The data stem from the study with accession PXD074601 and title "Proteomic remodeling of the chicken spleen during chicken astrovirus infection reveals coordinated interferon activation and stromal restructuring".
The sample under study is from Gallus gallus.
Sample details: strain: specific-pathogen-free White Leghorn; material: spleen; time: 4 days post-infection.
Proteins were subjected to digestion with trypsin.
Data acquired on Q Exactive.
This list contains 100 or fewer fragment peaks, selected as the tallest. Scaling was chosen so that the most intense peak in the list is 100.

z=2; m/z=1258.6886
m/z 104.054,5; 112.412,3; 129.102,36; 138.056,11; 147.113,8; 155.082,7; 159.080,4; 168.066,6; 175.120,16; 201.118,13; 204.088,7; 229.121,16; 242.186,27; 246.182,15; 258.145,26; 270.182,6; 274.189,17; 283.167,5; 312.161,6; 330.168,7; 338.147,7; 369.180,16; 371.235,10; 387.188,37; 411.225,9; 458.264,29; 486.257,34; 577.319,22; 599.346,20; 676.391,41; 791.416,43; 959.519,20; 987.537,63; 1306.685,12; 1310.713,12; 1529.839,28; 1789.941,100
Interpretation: VETGVLKPGMVVTFAPVN(deam)VTTEVK
ID confidence: 99%
Molecular formula: C114H190N26O35S
Monoisotopic mass: 2515.3608 Da
Error: +0.7 ppm
Matched intensity: 85%
Bond coverage: 13 of 23
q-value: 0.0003
Stretches of unproven order: V1-E2, P8-V12, T13-A15, P16-V17, T20-E22
Annotated peaks: immonium M (104.05), y1-H2O (129.10), y1 (147.11), internal PG (155.08), b2 (229.12), internal LK (242.19), y2 (246.18), internal TGV (258.15), internal GVL (270.18), b3-H2O (312.16), b3 (330.17), b4-H2O (369.18), b4 (387.19), internal PVN(deam)V (411.23), y4-H2O (458.26), b5 (486.26), y5 (577.32), b6 (599.35), y6 (676.39), y7 (791.42), y18(2+) (959.52), y9 (987.54), y12 (1306.69), b15 (1529.84), y17 (1789.94)